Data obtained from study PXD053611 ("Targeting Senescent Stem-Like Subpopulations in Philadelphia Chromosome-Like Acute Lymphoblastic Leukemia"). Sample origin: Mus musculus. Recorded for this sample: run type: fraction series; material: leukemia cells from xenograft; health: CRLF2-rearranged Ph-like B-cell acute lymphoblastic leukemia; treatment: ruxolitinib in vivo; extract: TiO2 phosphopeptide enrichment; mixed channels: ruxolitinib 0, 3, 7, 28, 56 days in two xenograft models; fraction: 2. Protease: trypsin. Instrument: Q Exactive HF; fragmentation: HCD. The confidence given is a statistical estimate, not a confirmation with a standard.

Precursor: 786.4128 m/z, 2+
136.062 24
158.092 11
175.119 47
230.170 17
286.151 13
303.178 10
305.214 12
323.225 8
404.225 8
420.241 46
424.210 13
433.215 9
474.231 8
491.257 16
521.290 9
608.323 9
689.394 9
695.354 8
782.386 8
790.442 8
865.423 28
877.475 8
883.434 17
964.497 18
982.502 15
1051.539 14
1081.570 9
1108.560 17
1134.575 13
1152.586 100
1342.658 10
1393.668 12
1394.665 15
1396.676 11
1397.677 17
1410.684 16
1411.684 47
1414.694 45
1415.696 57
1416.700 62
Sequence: [+304.2071]-DTSSSTVVSTQR
ID confidence: near certain, 99%
PTMs: a TMTpro tag on the N-terminus
Chemical formula: C57[13C]7H111N17[15N]2O26
Monoisotopic mass: 1570.8123 Da
Precursor error: -0.8 ppm
Matched intensity: 52%
Bond coverage: 11 of 11
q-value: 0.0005
Source protein: Cytotoxic granule associated RNA binding protein TIA1 (Tia1, P52912)
Protein's organism: Mus musculus
Labelled peaks: 158.09 y1-NH3 | 175.12 y1 | 286.15 y2-NH3 | 303.18 y2 | 305.21 intact tag | 404.23 y3 | 420.24 b1 | 474.23 y4-NH3 | 491.26 y4 | 521.29 b2 | 608.32 b3 | 689.39 y6 | 695.35 b4 | 782.39 b5 | 790.44 y7 | 865.42 b6-H2O | 877.48 y8 | 883.43 b6 | 982.50 b7 | 1051.54 y10 | 1081.57 b8 | 1134.58 y11-H2O | 1152.59 y11